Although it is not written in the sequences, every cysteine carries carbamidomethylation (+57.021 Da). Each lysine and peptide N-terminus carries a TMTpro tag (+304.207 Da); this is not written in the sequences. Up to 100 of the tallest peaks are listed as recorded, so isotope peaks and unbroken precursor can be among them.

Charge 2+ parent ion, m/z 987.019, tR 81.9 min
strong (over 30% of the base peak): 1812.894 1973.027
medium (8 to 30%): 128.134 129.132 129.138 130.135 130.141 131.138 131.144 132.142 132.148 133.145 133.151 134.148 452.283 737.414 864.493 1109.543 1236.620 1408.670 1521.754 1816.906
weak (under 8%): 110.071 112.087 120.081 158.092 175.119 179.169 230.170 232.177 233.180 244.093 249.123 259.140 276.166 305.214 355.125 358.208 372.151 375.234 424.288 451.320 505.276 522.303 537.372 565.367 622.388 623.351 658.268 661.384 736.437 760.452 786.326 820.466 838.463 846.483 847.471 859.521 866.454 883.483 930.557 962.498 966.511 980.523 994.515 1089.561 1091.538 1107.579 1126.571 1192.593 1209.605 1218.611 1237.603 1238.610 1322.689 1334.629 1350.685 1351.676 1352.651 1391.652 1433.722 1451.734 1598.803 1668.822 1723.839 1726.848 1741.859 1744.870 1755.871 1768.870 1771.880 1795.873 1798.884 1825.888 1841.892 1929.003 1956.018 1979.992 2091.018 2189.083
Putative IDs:
1) FLGDEQDQITFVTR (99%)
Modifications: only the fixed ones | Chemical formula: C82[13C]7H138N20[15N]2O28 | Theoretical neutral mass: 1972.0226 Da | Explained intensity: 79% | Bonds covered: 13 of 13 | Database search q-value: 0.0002
Marked peaks: 112.087 (immonium R-NH3), 120.081 (immonium F), 128.134 (tag reporter), 129.132 (tag reporter), 129.138 (tag reporter), 130.135 (tag reporter), 130.141 (tag reporter), 131.138 (tag reporter), 131.144 (tag reporter), 132.142 (tag reporter), 132.148 (tag reporter), 133.145 (tag reporter), 133.151 (tag reporter), 134.148 (tag reporter), 158.092 (y(1)-NH3), 175.119 (y(1)), 244.093 (internal QD), 249.123 (internal TF), 259.140 (y(2)-NH3), 276.166 (y(2)), 305.214 (intact tag), 358.208 (y(3)-NH3), 372.151 (internal QDQ), 375.234 (y(3)), 424.288 (a(1)), 452.283 (b(1)), 505.276 (y(4)-NH3), 522.303 (y(4)), 537.372 (a(2)), 565.367 (b(2)), 622.388 (b(3)), 623.351 (y(5)), 736.437 (y(6)), 737.414 (b(4)), 838.463 (a(5)), 846.483 (y(7)-H2O), 847.471 (y(7)-NH3), 864.493 (y(7)), 866.454 (b(5)), 962.498 (y(8)-NH3), 994.515 (b(6)), 1089.561 (y(9)-H2O), 1091.538 (b(7)-H2O), 1107.579 (y(9)), 1109.543 (b(7)), 1209.605 (a(8)), 1218.611 (y(10)-H2O), 1236.620 (y(10)), 1237.603 (b(8)), 1322.689 (a(9)), 1334.629 (y(11)-NH3), 1350.685 (b(9)), 1391.652 (y(12)-NH3), 1408.670 (y(12)), 1433.722 (b(10)-H2O), 1451.734 (b(10)), 1521.754 (y(13)), 1598.803 (b(11)), 1973.027 (parent)

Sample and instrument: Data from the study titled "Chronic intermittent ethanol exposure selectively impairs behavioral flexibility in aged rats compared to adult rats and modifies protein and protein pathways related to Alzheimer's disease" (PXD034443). The sample originates from Rattus norvegicus. Sample conditions: material: hippocampus; time: aged (70 weeks old at start); tmt mix: ethanol gavage and water gavage rats; fraction: 23. The peptides come from proteins digested with trypsin. Data acquired on Q Exactive HF.